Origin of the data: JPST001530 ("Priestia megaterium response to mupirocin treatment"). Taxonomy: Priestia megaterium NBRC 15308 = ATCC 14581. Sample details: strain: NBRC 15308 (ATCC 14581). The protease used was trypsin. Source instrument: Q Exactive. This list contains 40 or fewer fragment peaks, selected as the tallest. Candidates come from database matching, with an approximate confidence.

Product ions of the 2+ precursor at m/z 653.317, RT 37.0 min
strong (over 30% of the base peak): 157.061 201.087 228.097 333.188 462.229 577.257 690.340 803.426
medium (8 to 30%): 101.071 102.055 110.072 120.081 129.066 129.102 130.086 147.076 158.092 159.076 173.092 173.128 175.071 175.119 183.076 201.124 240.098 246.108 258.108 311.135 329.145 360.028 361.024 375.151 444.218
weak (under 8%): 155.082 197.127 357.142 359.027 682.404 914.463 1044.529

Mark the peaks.
175.12 is y1 +R, 333.19 is y3 +GT, 462.23 is y4 +E, 577.26 is y5 +D, 690.34 is y6 +I, 803.43 is y7 +I, 175.07 is b2 +SS, 246.11 is b3 +A, 375.15 is b4 +E, 158.09 is y1-NH3, 444.22 is y4-H2O, 914.46 is y8-NH3, 157.06 is b2-H2O, 228.10 is b3-H2O, 357.14 is b4-H2O, 147.08 is a2, 159.08 is SA internal, 173.09 is AE-CO internal, 183.08 is AE-H2O internal, 201.09 is AE internal, 240.10 is EQ-H2O internal, 258.11 is EQ internal, 311.14 is AEQ-H2O internal, 329.15 is AEQ internal, 101.07 is imm Q, 102.06 is imm E

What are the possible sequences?
SSAEQIIDEGTR [0.99]